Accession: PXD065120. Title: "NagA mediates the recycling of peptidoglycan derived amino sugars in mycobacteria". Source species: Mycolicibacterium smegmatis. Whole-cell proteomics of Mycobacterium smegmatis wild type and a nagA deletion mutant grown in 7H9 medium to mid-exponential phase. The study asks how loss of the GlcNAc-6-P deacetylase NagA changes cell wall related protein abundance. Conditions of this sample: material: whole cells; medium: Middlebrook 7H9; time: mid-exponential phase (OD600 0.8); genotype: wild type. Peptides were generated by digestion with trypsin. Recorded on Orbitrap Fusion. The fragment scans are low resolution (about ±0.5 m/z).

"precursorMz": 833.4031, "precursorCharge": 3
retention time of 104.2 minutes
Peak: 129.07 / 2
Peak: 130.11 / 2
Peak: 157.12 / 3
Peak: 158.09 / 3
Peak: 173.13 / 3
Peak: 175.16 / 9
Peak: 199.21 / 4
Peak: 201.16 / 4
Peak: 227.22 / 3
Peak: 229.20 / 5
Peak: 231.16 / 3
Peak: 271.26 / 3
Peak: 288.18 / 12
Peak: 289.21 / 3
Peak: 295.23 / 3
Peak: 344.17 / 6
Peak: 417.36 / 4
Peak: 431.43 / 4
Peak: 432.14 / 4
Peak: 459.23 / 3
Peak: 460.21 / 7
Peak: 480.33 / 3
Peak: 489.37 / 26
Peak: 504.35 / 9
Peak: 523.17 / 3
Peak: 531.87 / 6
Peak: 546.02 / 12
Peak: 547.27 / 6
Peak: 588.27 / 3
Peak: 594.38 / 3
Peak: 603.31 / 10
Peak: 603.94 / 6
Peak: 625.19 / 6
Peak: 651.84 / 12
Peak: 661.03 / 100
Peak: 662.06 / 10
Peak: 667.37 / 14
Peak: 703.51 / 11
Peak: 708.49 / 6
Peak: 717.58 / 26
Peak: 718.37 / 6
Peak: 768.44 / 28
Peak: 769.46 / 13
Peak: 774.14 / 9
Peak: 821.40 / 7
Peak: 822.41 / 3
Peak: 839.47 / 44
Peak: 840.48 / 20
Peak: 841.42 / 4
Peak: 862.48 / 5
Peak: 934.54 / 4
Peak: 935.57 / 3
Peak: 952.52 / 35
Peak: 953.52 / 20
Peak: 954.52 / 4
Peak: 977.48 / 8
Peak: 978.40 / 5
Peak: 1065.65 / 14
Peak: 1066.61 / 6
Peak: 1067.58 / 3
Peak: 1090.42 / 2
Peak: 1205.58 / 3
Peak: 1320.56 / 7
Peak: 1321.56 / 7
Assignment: AGGHHSWEDLDDLLLATYSELR
Match probability: 99%
Modified residues: none
Formula: C110H164N30O37
Calculated monoisotopic mass: 2497.1874 Da
Share of listed intensity explained: 79%
Taxon: Mycolicibacterium smegmatis
Order not fixed by the main ion series: A1-G2, G3-H5, W7-E8
Ion assignments:
mz,ion
661.03,b(12)(2+)
839.47,y(7)
952.52,y(8)
768.44,y(6)
489.37,b(9)(2+)
717.58,b(13)(2+)
840.48,y(7) isotope
953.52,y(8) isotope
1065.65,y(9)
667.37,y(5)
769.46,y(6) isotope
288.18,y(2)
651.84,b(12)-18(2+)
546.02,b(10)(2+)
603.31,b(11)(2+)
504.35,y(4)
175.16,y(1)
774.14,b(14)(2+)
977.48,b(9)
1320.56,b(12)
460.21,b(5)
1321.56,b(12) isotope
547.27,b(6)
1066.61,y(9) isotope
862.48,b(8)
978.40,b(9) isotope
417.36,y(3)
934.54,y(8)-18
594.38,b(11)-18(2+)
157.12,y(1)-18
271.26,y(2)-17
1205.58,b(11)
295.23,a(4)
1090.42,b(10)
129.07,b(2)